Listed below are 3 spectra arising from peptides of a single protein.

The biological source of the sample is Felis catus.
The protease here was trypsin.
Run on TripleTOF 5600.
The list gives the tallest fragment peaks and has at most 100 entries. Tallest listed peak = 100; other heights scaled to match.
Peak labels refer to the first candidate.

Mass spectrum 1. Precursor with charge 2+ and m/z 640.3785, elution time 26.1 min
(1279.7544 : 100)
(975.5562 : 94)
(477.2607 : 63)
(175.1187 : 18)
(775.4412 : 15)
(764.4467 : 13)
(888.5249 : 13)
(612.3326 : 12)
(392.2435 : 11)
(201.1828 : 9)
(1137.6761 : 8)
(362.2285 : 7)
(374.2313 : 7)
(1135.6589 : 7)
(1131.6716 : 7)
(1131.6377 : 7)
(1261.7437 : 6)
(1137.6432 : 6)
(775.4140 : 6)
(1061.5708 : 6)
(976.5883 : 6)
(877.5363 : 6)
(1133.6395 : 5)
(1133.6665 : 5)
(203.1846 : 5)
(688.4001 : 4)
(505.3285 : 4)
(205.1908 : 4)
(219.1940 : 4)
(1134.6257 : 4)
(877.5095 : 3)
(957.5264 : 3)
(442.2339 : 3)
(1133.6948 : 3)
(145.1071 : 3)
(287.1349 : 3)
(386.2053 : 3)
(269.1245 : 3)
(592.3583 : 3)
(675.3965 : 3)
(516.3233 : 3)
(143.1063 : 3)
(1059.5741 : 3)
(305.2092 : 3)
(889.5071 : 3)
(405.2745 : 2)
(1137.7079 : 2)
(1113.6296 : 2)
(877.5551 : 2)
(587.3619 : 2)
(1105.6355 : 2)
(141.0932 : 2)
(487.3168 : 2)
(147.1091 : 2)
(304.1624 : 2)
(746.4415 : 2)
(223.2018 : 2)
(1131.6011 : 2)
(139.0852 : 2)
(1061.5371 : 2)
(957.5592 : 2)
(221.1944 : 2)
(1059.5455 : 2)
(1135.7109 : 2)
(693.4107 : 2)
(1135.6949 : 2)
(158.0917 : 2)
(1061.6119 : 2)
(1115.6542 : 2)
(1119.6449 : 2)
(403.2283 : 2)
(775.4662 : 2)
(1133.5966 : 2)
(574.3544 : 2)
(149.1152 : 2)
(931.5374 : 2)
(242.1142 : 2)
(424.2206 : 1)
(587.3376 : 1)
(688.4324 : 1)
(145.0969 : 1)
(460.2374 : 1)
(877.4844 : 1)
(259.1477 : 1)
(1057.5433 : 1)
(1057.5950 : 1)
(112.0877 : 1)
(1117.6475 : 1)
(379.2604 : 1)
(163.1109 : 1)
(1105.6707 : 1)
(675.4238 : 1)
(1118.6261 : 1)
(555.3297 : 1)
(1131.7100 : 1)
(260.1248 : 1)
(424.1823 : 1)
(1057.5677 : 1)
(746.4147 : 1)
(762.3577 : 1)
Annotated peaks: {"y1": 175.1187, "y2": 304.1624, "y3": 403.2283, "y4": 516.3233, "y5": 587.3619, "y6": 688.4001, "y7": 775.4412, "y8": 888.5249, "b1": 392.2435, "b2": 505.3285, "b3": 592.3583, "b4": 693.4107, "b5": 764.4467, "b6": 877.5363, "b7": 976.5883, "b8": 1105.6355, "y1-NH3": 158.0917, "y2-NH3": 287.1349, "y3-NH3": 386.2053, "b2-H2O": 487.3168, "b3-H2O": 574.3544, "b4-H2O": 675.3965, "b5-H2O": 746.4415, "precursor": 1279.7544, "int(STA-H2O)": 242.1142, "int(STA)": 260.1248, "imm. R-NH3": 112.0877}
Top hit: (+304.21)-SISTALVER
Estimated probability: 0.99

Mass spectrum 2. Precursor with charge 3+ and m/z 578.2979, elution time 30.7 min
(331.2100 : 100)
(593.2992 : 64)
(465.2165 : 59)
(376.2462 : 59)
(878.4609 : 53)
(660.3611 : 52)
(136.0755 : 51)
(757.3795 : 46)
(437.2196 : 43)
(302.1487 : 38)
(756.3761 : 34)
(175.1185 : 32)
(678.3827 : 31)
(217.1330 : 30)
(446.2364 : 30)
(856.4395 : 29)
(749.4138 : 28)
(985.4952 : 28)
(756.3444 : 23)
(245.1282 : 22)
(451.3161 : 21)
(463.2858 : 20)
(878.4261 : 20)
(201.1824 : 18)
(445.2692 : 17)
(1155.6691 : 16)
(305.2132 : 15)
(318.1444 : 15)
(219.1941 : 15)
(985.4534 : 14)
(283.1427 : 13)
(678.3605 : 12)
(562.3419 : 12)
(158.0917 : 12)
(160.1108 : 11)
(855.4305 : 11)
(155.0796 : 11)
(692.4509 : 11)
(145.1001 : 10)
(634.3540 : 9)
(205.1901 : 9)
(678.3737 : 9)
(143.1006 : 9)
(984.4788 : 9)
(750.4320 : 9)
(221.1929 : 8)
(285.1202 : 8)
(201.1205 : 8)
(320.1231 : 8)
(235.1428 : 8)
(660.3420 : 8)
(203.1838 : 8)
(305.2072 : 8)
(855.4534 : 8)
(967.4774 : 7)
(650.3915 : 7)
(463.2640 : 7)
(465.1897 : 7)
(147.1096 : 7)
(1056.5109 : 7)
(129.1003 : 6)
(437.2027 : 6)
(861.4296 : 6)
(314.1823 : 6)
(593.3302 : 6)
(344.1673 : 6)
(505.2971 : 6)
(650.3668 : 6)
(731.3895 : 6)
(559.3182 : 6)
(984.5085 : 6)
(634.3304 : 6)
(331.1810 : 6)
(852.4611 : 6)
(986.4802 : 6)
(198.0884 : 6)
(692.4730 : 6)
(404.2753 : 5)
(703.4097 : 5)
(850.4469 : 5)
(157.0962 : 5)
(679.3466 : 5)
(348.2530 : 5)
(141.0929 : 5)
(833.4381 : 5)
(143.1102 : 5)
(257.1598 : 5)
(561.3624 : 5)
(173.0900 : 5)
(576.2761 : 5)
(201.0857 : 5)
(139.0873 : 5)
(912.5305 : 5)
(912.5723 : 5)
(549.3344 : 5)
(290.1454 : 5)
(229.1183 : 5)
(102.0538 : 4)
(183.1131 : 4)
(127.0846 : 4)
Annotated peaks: {"y1": 175.1185, "y3": 331.2100, "y4": 446.2364, "y5": 593.2992, "y6": 756.3761, "y7": 855.4305, "y8": 984.4788, "b1": 376.2462, "b2": 463.2858, "b4": 678.3737, "b5": 749.4138, "b6": 878.4609, "y1-NH3": 158.0917, "y2-NH3": 257.1598, "y3-NH3": 314.1823, "y5-NH3": 576.2761, "b2-H2O": 445.2692, "b3-H2O": 559.3182, "b4-H2O": 660.3611, "b5-H2O": 731.3895, "b6-NH3": 861.4296, "a1": 348.2530, "a3": 549.3344, "int(GV)": 157.0962, "int(AE)": 201.0857, "int(EV)": 229.1183, "int(FDG)": 320.1231, "imm. E": 102.0538, "imm. Y": 136.0755, "intact tag": 305.2132}
Top hit: (+304.21)-ASNTAEVYFDGVR
Estimated probability: 0.99

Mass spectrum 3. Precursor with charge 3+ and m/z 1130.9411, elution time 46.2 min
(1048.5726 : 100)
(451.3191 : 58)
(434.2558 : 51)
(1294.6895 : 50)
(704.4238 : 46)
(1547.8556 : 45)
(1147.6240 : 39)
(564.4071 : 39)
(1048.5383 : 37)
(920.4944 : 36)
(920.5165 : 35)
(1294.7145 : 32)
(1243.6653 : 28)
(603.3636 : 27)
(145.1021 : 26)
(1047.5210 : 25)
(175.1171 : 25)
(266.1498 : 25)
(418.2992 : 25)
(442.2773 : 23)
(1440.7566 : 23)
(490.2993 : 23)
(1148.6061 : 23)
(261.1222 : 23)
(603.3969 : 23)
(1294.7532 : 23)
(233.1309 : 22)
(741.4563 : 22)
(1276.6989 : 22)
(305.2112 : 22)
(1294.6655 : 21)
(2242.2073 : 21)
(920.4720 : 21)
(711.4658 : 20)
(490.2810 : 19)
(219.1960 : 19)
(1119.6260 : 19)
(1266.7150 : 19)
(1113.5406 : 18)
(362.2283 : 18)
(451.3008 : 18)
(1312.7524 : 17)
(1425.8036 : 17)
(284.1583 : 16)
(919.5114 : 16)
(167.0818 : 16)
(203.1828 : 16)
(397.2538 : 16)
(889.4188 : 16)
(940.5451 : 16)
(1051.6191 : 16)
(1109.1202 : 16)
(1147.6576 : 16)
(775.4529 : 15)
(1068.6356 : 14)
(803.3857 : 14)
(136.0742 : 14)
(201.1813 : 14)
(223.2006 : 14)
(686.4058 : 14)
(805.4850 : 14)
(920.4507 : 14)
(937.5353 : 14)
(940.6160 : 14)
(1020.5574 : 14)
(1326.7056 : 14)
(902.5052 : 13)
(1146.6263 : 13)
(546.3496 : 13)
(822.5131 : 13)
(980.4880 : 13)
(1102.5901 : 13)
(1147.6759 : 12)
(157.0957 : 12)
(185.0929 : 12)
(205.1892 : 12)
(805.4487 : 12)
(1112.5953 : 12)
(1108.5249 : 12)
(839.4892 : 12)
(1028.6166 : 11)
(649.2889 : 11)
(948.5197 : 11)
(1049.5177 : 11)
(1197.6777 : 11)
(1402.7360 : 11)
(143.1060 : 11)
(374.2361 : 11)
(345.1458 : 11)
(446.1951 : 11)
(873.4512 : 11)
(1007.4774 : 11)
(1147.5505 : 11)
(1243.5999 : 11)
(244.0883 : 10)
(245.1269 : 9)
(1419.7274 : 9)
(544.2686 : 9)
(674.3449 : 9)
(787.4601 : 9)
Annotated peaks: {"y1": 451.3191, "y2": 564.4071, "y3": 711.4658, "y6": 1068.6356, "y7": 1197.6777, "y8": 1326.7056, "y9": 1440.7566, "b1": 362.2283, "b2": 490.2993, "b4": 704.4238, "b5": 805.4850, "b6": 920.4944, "b7": 1048.5726, "b8": 1147.6240, "b9": 1294.6895, "y4-NH3": 822.5131, "y6-NH3": 1051.6191, "b4-H2O": 686.4058, "b5-H2O": 787.4601, "b6-H2O": 902.5052, "b9-H2O": 1276.6989, "a7": 1020.5574, "a8": 1119.6260, "int(PSV-H2O)": 266.1498, "int(PSV)": 284.1583, "imm. Y": 136.0742, "intact tag": 305.2112}
Top hit: (+304.21)-GQLTTDQVFPYPSVLNEEQTQFLK(+304.21)
Estimated probability: 0.99

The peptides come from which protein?
Very long-chain specific acyl-CoA dehydrogenase, mitochondrial (ACADVL, A0ABI7XNW4).

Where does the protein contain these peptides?
GQLTTDQVFPYPSVLNEEQTQFLK (80-103), ASNTAEVYFDGVR (304-316), SISTALVER (664-672).

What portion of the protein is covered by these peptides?
7% of the protein: 46 of 683 residues.